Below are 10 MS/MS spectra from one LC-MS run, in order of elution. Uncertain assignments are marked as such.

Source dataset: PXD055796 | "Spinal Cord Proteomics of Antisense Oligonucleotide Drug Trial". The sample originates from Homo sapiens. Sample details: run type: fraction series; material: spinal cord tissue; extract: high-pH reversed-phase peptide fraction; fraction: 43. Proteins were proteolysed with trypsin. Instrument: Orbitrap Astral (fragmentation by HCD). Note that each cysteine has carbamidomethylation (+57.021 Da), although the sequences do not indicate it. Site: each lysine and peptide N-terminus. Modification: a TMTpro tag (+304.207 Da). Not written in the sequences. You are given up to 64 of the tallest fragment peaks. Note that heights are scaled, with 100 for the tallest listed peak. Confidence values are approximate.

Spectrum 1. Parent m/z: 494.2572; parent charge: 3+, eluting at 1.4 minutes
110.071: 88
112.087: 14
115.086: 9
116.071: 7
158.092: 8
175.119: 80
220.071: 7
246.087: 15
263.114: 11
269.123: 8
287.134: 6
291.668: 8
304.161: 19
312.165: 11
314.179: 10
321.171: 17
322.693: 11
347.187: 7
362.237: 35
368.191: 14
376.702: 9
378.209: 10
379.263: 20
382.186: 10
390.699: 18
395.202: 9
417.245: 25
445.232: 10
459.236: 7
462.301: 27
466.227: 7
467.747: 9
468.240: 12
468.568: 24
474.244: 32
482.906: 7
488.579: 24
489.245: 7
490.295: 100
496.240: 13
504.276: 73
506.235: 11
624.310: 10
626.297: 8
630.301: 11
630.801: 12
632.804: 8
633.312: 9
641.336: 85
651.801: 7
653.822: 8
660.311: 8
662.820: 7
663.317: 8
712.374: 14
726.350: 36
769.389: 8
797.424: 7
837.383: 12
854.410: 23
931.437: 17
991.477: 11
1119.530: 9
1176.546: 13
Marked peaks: none made
Top hit: not identified
Measured neutral mass: 1479.750 Da

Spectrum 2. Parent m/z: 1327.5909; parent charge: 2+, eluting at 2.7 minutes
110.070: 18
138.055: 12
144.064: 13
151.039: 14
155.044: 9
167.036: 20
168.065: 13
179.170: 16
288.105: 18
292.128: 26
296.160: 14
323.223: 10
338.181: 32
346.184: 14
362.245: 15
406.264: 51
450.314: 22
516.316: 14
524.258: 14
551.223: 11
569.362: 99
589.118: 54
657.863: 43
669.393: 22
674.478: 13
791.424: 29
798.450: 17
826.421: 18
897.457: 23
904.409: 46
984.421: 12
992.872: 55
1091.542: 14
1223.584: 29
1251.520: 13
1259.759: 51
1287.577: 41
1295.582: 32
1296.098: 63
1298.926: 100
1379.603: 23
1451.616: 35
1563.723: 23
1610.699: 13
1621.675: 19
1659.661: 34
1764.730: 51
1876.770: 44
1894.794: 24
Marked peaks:
338.181	y(2) +YR
524.258	y(3) +W
406.264	b(1) +T
826.421	b(4) +QYE
897.457	b(5) +A
516.316	b(2)-H2O
669.393	a(3)
110.070	H immonium
Top hit: TQYEAM(ox)ASSNMHEAEEWYR selected as M+1
Estimated confidence: 0.60
Not ruled out: TQYEAMASSNM(ox)HEAEEWYR selected as M+1 (0.15); something else (0.25)
Measured neutral mass: 2653.167 Da (M+1 peak)

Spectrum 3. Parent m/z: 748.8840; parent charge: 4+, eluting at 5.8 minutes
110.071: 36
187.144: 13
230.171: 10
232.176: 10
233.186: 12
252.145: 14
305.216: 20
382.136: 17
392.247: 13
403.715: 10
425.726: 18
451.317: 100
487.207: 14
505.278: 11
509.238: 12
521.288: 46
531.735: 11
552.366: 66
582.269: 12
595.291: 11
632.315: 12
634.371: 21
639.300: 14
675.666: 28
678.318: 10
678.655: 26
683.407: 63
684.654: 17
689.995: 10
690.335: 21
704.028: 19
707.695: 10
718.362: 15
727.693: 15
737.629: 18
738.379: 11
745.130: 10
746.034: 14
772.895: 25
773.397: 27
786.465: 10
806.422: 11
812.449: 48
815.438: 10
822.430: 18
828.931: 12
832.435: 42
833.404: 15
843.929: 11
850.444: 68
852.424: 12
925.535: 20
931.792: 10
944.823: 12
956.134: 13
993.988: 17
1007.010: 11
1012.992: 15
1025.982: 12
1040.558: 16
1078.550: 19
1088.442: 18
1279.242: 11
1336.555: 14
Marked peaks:
451.317	y(1) +K
552.366	y(2) +T
683.407	y(3) +M
812.449	y(4) +E
925.535	y(5) +I
1040.558	y(6) +D
392.247	b(1) +S
521.288	b(2) +E
634.371	b(3) +L
850.444	b(5) +DT
1078.550	b(7) +ID
843.929	b(12) 2+
689.995	b(15) 3+ +HED
727.693	b(16) 3+ +I
772.895	y(10)-H2O 2+
773.397	y(10)-NH3 2+
832.435	b(5)-H2O
1025.982	b(15)-NH3 2+
382.136	int. HED
110.071	H immonium
690.335	b(15) 3+ iso1
Top hit: SELDTIDSQHR(cit)VHEDIEMTK
Estimated confidence: 0.85
Not ruled out: something else (0.15)
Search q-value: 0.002
Measured neutral mass: 2991.507 Da
Order not shown by the fragments: D4-T5, I6-D7, S8-V12, H13-E14

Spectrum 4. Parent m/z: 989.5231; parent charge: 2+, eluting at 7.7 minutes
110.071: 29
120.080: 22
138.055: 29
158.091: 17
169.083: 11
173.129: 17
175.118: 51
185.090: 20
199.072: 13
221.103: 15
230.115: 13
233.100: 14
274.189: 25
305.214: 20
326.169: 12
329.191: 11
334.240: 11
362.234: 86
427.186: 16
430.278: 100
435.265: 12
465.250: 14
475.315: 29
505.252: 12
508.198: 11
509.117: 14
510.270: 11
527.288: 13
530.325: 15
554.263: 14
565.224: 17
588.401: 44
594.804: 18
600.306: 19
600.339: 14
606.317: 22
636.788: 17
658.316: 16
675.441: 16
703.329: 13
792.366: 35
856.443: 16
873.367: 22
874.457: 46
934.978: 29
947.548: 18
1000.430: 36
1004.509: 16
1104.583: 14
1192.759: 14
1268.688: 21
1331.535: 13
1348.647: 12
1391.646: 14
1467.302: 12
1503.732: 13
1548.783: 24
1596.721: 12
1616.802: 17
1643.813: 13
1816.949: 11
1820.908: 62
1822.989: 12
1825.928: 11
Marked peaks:
175.118	y(1) +R
430.278	y(4) +IAA
874.457	y(8)
1503.732	y(14)
1616.802	y(15) +I
362.234	b(1) +G
475.315	b(2) +I
588.401	b(3) +I
675.441	b(4) +S
1104.583	b(8)
1548.783	b(12)
158.091	y(1)-NH3
527.288	y(5)-H2O
856.443	y(8)-H2O
1643.813	b(13)-H2O
334.240	a(1)
305.214	tag ion
Top hit: GIISEGNETVEDIAAR
Estimated confidence: 0.80
Not ruled out: something else (0.20)
Measured neutral mass: 1977.032 Da

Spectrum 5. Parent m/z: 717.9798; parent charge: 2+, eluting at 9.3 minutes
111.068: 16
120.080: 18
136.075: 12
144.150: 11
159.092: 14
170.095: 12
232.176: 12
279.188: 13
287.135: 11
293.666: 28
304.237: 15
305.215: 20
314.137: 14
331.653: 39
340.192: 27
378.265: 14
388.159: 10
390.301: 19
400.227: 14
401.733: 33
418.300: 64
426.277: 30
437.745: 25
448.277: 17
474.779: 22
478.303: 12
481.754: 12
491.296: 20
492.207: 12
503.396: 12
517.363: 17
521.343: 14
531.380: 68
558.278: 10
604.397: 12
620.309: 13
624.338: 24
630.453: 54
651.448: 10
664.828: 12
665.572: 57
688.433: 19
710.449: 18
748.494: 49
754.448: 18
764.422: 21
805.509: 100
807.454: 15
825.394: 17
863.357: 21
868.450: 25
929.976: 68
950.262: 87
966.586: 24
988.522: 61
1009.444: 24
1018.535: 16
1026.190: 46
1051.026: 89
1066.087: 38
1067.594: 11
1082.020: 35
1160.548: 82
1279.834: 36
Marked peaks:
651.448	y(3) +SLK
748.494	y(4) +P
805.509	y(5) +G
418.300	b(1) +I
531.380	b(2) +L
630.453	b(3) +V
390.301	a(1)
503.396	a(2)
305.215	tag ion
Top hit: ILVGPSLK
Estimated confidence: 0.98
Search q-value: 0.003
Measured neutral mass: 1433.945 Da
Cleavage: one end was not made by the enzyme
Order not shown by the fragments: S6-K8

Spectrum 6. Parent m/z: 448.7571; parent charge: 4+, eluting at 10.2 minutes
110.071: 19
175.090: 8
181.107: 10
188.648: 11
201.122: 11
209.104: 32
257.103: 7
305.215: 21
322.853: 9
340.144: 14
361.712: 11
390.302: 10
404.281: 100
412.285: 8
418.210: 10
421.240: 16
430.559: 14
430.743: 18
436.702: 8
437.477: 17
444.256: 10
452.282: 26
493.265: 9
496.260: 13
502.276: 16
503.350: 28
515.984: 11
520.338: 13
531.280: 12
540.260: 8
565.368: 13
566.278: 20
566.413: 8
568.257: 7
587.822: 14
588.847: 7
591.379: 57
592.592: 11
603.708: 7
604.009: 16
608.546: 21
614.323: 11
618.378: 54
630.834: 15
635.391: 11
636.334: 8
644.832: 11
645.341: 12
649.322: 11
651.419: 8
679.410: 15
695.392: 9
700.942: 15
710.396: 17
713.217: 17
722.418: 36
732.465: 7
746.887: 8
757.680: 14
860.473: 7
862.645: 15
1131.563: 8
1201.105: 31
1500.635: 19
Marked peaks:
520.338	y(2) +S(-h2o)K
591.379	y(3) +A
722.418	y(4) +M
361.712	y(4) 2+
531.280	y(7) 2+ +MAH
587.822	y(8) 2+ +L
645.341	y(9) 2+ +D
430.559	y(9) 3+
404.281	b(1) +V
503.350	b(2) +V
618.378	b(3) +D
421.240	y(5)-H2O 2+
636.334	y(9)-H2O 2+
444.256	precursor-H2O 4+
340.144	int. MAH
110.071	H immonium
305.215	tag ion
Top hit: VVDLMAHMAS(-h2o)K
Estimated confidence: 0.90
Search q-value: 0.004
Measured neutral mass: 1790.999 Da
Order not shown by the fragments: M5-H7, S10-K11

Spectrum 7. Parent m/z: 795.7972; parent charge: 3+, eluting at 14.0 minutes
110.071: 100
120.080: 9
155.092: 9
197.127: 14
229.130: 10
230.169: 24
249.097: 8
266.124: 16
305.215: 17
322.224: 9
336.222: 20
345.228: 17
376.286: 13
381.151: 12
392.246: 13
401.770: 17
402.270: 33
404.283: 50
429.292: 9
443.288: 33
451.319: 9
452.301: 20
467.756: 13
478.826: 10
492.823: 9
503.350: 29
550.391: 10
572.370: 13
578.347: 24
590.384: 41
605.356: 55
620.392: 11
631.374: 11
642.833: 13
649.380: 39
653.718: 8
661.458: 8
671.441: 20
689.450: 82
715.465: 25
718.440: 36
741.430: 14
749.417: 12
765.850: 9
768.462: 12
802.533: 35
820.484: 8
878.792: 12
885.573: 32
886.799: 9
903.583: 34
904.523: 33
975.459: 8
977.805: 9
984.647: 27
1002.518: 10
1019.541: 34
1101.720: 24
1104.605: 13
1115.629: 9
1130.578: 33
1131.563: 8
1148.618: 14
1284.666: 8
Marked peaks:
451.319	y(1) +K
605.356	y(3) +N(-nh3)G
718.440	y(4) +L
904.523	y(5) +W
1019.541	y(6) +D
1284.666	y(8) +HQ
642.833	y(8) 2+
404.283	b(1) +V
503.350	b(2) +V
590.384	b(3) +S
689.450	b(4) +V
802.533	b(5) +L
903.583	b(6) +T
1101.720	b(8) +VV
741.430	b(11) 2+ +HQD
1002.518	y(6)-NH3
1130.578	y(7)-NH3
572.370	b(3)-H2O
671.441	b(4)-H2O
885.573	b(6)-H2O
984.647	b(7)-H2O
376.286	a(1)
661.458	a(4)
266.124	int. HQ
381.151	int. HQD
110.071	H immonium
305.215	tag ion
Top hit: VVSVLTVVHQDWLN(-nh3)GK
Estimated confidence: 0.75
Not ruled out: something else (0.25)
Measured neutral mass: 2384.370 Da

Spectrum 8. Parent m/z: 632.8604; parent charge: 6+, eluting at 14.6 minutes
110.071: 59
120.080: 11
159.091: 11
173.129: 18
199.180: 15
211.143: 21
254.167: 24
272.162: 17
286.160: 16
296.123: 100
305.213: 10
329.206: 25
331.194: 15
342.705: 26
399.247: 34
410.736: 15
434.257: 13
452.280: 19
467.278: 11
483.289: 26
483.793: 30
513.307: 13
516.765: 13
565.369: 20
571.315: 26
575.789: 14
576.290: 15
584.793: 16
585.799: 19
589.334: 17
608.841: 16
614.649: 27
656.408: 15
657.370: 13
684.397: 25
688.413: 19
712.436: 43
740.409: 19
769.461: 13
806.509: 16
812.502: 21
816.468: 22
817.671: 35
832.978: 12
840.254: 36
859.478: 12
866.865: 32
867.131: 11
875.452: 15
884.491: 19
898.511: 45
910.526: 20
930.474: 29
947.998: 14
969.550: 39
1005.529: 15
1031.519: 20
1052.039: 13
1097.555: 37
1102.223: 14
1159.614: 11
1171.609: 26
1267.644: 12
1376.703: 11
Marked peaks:
930.474	y(8)
1031.519	y(9) +T
584.793	y(10) 2+ +H
1267.644	y(11) +V
740.409	y(13) 2+ +IV
947.998	y(17) 2+
434.257	b(1) +E
571.315	b(2) +H
286.160	b(2) 2+
684.397	b(3) +L
342.705	b(3) 2+
399.247	b(4) 2+ +L
575.789	y(10)-H2O 2+
576.290	y(10)-NH3 2+
875.452	y(16)-NH3 2+
483.289	b(6)-H2O 2+
656.408	a(3)
688.413	int. PLLINH
110.071	H immonium
305.213	tag ion
483.793	b(6)-H2O 2+ iso1
Top hit: EHLLVSIPLLINHLQAESIVVHTYAAHALER selected as M+1
Estimated confidence: 0.80
Not ruled out: something else (0.20)
Measured neutral mass: 3791.119 Da (M+1 peak)

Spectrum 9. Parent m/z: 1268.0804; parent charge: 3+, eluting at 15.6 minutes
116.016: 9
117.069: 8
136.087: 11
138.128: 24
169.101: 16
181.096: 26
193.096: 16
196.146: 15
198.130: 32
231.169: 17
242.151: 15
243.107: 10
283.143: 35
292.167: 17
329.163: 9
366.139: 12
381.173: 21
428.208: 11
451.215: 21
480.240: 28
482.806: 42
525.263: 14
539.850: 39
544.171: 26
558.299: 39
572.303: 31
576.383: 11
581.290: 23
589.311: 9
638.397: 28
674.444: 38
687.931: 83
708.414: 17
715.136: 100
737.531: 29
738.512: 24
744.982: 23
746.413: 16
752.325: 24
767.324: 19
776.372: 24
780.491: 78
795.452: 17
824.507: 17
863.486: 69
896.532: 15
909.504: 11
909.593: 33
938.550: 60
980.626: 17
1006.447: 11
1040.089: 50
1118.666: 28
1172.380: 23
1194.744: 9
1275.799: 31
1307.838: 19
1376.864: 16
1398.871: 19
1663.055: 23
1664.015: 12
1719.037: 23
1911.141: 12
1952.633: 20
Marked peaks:
909.593	y(8)
980.626	y(9) +A
1194.744	y(11) +TL
1307.838	y(12) +L
1719.037	y(16)
737.531	b(1) +K
1275.799	b(6)
638.397	b(6) 2+
687.931	b(7) 2+ +V
1118.666	b(16) 2+
896.532	b(11)-NH3 2+
Top hit: KPEIAQVIASYTATGPEQLTLAPGQLILIR selected as M+2
Estimated confidence: 0.90
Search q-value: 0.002
Measured neutral mass: 3801.219 Da (M+2 peak)
Order not shown by the fragments: P2-Q6, I8-T14, G15-P16, E17-Q18, T20-L21, P23-R30

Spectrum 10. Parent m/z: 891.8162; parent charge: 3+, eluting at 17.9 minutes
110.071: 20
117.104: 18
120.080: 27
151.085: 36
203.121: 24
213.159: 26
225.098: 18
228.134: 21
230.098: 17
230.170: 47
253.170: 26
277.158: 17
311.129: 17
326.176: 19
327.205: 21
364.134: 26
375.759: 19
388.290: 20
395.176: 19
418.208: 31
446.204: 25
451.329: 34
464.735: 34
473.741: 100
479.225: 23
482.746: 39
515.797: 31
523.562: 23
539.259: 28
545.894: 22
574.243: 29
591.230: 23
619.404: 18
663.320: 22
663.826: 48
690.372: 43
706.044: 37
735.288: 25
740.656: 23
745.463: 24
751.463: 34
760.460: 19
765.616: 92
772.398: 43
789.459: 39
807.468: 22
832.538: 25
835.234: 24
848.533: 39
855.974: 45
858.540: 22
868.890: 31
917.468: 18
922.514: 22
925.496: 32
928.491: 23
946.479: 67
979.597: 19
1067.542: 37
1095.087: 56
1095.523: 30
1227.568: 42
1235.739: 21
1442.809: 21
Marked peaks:
451.329	y(1) +K
745.463	y(3) +FF
858.540	y(4) +I
789.459	y(10) 2+
1095.523	b(7)
946.479	b(6)-H2O
1067.542	a(7)
120.080	F immonium
Top hit: DLDSQTMMVLVNYIFFK selected as M+1
Estimated confidence: 0.30
Not ruled out: something else (0.70)
Measured neutral mass: 2672.427 Da (M+1 peak)